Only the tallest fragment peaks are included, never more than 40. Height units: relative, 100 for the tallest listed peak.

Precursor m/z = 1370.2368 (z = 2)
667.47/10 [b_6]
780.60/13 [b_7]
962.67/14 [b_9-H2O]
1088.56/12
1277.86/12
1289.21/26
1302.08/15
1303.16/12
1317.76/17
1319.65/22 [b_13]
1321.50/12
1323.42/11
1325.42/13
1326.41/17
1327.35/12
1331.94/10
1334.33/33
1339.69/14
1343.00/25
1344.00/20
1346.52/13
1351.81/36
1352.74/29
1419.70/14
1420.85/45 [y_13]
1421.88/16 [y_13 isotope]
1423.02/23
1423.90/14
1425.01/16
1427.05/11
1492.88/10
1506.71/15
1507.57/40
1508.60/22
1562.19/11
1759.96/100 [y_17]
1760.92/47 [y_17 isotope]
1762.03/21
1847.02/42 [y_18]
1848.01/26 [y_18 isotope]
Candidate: IPLTLELLSPGGQPAAVTSDLASFWR (60%)

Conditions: Sample source (organism): Chlamydomonas reinhardtii. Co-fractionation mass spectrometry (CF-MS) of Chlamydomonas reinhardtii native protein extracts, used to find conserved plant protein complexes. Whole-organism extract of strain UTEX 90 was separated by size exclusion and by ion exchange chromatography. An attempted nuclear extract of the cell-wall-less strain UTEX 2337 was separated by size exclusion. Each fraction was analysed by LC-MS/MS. Recorded for this sample: run type: fraction series; strain: UTEX 2337 (cell wall-less); material: whole cells; extract: nuclear extract (CelLytic PN kit); method: size exclusion fractionation (BioSep-SEC-s4000), Orbitrap Fusion; fraction: 27. The protease here was trypsin. Fragments were measured at unit resolution, so match them within 0.5 m/z.